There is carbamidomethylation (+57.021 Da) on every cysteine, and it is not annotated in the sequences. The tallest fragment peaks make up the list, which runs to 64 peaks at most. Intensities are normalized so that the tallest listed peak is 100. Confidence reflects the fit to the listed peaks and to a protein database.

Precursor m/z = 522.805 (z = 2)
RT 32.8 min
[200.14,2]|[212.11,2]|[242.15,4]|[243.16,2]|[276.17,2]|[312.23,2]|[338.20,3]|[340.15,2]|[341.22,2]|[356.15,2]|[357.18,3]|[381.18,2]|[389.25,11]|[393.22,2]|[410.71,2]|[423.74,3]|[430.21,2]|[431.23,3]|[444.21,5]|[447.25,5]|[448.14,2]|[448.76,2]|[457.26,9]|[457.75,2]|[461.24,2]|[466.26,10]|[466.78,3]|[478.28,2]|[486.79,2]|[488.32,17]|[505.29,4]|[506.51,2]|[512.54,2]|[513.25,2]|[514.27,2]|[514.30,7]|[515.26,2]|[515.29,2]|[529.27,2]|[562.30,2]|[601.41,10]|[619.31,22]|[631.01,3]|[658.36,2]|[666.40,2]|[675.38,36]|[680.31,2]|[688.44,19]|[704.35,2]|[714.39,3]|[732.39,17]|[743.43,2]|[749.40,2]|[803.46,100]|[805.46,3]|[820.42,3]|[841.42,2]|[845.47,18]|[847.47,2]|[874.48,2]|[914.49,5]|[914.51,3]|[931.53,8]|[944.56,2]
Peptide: LQDSIVLTR - 0.99
Elemental formula: C45H81N13O15 | Protein match: Aminopeptidase NAALADL1 (NAALADL1, A6QPB7) | Protein's organism: Bos taurus | Residues the ladder does not order: T8-R9
Ion assignments:
242.15: b_2
276.17: y_2
340.15: b_3-NH3
357.18: b_3
389.25: y_3
393.22: y_7-H2O 2+
444.21: b_4
457.26: y_8-H2O 2+
457.75: y_8-NH3 2+
466.26: y_8 2+
488.32: y_4
514.30: p-NH3 2+
601.41: y_5
688.44: y_6
803.46: y_7
914.49: y_8-NH3
931.53: y_8

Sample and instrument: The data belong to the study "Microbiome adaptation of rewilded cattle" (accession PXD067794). Organism(s): Bos taurus. Sample conditions: material: feces; setting: rewilded free-ranging herd, forest and coastal foraging; extract: microbial cell protein, in-gel tryptic digest. The proteins had been digested by trypsin. Mass spectrometer used: timsTOF Pro.